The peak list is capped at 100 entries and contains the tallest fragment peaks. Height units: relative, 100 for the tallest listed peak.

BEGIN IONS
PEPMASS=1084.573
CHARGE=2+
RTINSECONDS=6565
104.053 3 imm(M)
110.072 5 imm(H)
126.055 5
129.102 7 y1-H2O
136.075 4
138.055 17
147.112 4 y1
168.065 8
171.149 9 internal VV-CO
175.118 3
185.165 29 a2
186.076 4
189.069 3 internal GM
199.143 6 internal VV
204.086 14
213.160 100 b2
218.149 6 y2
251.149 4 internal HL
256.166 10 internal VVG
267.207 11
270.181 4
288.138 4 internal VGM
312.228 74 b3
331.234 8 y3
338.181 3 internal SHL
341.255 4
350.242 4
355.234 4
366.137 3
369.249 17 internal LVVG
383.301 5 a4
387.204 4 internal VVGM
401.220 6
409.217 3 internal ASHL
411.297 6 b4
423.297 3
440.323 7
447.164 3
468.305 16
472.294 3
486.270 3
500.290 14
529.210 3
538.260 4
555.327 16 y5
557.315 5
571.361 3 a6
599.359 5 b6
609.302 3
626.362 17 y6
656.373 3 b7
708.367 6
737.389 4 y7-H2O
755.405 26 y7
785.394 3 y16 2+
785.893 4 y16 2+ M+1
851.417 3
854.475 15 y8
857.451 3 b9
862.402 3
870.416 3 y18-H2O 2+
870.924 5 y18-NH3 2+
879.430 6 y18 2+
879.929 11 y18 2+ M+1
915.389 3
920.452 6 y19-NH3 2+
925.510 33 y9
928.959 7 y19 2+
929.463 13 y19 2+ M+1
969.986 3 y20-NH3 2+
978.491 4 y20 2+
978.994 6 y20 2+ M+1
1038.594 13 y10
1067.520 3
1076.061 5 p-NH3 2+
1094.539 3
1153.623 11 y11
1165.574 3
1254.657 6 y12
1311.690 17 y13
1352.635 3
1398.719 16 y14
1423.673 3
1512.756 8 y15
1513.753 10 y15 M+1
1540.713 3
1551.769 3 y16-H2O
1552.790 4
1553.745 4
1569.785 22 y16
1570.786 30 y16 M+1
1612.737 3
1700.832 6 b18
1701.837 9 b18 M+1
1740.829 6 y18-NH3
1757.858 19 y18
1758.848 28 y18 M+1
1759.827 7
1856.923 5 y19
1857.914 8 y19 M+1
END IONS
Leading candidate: VLVVGMGNSGTDIAVEASHLAK
Certainty: secure
Runners-up: n/a
Monoisotopic mass: 2167.1307 Da
Matched intensity: 78%
Backbone bonds with an ion: 19 of 21
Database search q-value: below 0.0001
Protein match: Flavin-containing monooxygenase 1 (Fmo1, P50285)

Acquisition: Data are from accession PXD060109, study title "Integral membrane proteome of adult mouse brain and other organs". Material from Mus musculus was analysed. Peptides were produced with trypsin as the protease.